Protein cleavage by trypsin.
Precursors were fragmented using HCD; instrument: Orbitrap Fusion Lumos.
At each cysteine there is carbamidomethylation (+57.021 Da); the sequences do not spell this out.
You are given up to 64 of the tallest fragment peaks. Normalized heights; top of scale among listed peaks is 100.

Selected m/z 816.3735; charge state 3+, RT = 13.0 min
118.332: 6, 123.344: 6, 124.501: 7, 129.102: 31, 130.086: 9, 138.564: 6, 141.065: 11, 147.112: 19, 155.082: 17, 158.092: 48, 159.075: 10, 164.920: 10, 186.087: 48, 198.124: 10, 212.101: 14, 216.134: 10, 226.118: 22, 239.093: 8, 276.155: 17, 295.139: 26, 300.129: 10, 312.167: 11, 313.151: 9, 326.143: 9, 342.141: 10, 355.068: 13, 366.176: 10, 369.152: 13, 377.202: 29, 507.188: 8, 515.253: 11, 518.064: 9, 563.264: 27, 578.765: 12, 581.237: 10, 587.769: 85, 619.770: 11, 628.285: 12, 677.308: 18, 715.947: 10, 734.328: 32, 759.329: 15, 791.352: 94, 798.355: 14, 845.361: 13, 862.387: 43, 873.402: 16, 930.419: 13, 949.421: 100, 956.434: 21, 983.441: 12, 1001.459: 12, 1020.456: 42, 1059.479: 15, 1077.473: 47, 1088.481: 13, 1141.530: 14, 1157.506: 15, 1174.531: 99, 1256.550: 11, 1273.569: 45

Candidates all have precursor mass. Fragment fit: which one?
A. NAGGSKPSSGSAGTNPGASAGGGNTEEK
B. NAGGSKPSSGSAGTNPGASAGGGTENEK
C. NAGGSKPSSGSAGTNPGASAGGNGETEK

C, which is NAGGSKPSSGSAGTNPGASAGGNGETEK.

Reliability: confident, 99%
Peak labels: 147.112 (y1), 276.155 (y2), 377.202 (y3), 563.264 (y5), 677.308 (y6), 734.328 (y7), 791.352 (y8), 862.387 (y9), 949.421 (y10), 1020.456 (y11), 1077.473 (y12), 1174.531 (y13), 587.769 (y13++), 186.087 (b2), 300.129 (b4), 515.253 (b6), 930.419 (b11), 1001.459 (b12), 1273.569 (b15), 129.102 (y1-H2O), 130.086 (y1-NH3), 845.361 (y9-NH3), 1157.506 (y13-NH3), 578.765 (y13-H2O++), 369.152 (b5-H2O), 983.441 (b12-H2O), 1141.530 (b14-H2O), 1256.550 (b15-NH3), 628.285 (b15-H2O++), 158.092 (a2), 141.065 (int. SA-H2O), 155.082 (int. PG), 159.075 (int. SA), 198.124 (int. SK-H2O), 212.101 (int. NP), 216.134 (int. SK), 226.118 (int. PGA), 295.139 (int. TNP-H2O), 313.151 (int. TNP)